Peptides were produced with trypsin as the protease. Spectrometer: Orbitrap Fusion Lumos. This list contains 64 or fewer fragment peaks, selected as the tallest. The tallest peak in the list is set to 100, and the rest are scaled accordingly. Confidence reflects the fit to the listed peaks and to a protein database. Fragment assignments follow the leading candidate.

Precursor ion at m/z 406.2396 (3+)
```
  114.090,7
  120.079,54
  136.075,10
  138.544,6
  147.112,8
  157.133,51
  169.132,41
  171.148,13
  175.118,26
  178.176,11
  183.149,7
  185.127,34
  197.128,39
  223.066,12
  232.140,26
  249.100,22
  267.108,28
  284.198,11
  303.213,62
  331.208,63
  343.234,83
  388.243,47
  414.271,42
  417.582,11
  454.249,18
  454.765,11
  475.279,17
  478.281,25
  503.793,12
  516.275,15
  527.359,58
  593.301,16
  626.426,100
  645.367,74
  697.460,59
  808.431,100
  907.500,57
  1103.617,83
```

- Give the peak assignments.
  y1 +R (175.118) | y2 +K (303.213) | y6 (645.367) | y7 +Y (808.431) | y8 +V (907.500) | y8^2+ (454.249) | y9^2+ +V (503.793) | y10 +P (1103.617) | a2 (183.149) | immonium Y (136.075)

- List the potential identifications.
  LPVVYGIGDKR
Conf.: 99%
Could also be: none

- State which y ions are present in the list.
  y1, y2, y6, y7, y8, y9 and y10.

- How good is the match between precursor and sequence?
  Error -0.5 ppm vs. calculated m/z 406.2398.